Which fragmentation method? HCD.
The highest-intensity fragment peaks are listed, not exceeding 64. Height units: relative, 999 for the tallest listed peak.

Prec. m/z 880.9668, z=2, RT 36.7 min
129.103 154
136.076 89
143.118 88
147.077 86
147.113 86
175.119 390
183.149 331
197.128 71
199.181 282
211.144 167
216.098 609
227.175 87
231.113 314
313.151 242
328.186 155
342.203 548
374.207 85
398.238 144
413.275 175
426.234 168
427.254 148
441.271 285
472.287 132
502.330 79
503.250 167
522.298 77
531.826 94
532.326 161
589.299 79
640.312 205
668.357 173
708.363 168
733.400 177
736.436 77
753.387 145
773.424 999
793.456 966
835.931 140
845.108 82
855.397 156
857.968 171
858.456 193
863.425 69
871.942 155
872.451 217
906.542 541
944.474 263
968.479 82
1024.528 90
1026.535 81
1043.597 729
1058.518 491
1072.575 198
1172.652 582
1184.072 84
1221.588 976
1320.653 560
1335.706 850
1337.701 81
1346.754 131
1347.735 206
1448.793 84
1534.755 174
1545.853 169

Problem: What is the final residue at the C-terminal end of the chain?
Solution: It is arginine (R).

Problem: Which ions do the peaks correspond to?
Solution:
175.119 y1
502.330 y4
736.436 y6
793.456 y7
906.542 y8
1043.597 y9
522.298 y9^2
1172.652 y10
1335.706 y11
668.357 y11^2
1448.793 y12
1545.853 y13
773.424 y13^2
216.098 b2
313.151 b3
426.234 b4
589.299 b5
855.397 b7
968.479 b8
398.238 a4
872.451 prec-17^2
183.149 PI-28 internal
199.181 LL-28 internal
211.144 PI internal
227.175 LL internal
374.207 PIY internal
503.250 PIYE internal
640.312 PIYEH internal
136.076 Imm-Y

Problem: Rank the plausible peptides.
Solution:
- TNPIYEHIGYATLLR	99%

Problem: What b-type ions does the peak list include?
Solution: b2, b3, b4, b5, b7 and b8.

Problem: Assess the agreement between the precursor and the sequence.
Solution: Calculation gives m/z 880.9701, hence an error of -3.8 ppm.

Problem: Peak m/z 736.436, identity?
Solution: It is y6 at m/z 736.436: the last 6 residues (YATLLR), charge 1+.

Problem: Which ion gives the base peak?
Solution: The annotation at m/z 773.424 is y13^2, which stands for the last 13 residues (PIYEHIGYATLLR), charge 2+.